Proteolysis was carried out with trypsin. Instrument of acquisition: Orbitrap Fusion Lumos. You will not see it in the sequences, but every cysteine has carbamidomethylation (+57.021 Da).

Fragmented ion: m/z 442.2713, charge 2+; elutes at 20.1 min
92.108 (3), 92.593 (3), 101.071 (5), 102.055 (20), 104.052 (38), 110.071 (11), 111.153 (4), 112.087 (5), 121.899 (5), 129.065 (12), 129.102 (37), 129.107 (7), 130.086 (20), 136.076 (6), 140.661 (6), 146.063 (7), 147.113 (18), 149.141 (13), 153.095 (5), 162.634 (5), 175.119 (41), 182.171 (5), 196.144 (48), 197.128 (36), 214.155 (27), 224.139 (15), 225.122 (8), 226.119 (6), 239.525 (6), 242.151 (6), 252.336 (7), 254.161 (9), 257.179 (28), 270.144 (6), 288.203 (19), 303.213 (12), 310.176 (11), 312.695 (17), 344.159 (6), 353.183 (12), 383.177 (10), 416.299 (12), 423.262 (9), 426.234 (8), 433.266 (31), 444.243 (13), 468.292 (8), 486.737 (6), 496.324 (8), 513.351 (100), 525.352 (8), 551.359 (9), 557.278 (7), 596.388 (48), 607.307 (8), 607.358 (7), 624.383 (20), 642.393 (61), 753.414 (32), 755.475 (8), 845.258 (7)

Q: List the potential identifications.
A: QIEPLKR, 0.99

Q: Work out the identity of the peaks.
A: 101.071 -> a1; 102.055 -> imm(E); 112.087 -> imm(R-NH3); 175.119 -> y1; 214.155 -> a2; 224.139 -> b2-H2O; 225.122 -> b2-NH3; 242.151 -> b2; 257.179 -> y4^2; 303.213 -> y2; 312.695 -> y5-H2O^2; 353.183 -> b3-H2O; 416.299 -> y3; 433.266 -> precursor-H2O^2; 496.324 -> y4-NH3; 513.351 -> y4; 624.383 -> y5-H2O; 642.393 -> y5; 755.475 -> y6

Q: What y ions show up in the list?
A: y1, y2, y3, y4, y5 and y6.